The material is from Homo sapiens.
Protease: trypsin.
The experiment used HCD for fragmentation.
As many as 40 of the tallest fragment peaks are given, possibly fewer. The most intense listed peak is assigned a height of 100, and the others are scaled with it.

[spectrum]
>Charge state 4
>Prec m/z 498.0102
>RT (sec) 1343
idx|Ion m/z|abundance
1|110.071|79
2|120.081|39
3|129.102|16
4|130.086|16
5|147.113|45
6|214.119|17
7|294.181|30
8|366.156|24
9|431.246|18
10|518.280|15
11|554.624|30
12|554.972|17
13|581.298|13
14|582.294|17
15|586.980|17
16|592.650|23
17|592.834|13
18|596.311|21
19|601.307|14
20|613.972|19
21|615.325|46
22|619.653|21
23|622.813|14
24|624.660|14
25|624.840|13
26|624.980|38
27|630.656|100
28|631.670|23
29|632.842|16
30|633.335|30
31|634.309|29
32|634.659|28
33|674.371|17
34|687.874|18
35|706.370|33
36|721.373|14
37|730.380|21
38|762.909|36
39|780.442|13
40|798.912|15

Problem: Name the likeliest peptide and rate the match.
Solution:
- VNNHLFHRENLPSHFK, 99%

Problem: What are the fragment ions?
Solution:
630.656  y15³⁺
110.071  imm. H
615.325  y5
147.113  y1
120.081  imm. F
762.909  y12²⁺
706.370  y11²⁺
554.624  y13³⁺
294.181  y2
592.650  y14³⁺
431.246  y3
214.119  b2
130.086  y1-NH3
129.102  y1-H2O
632.842  y10²⁺
518.280  y4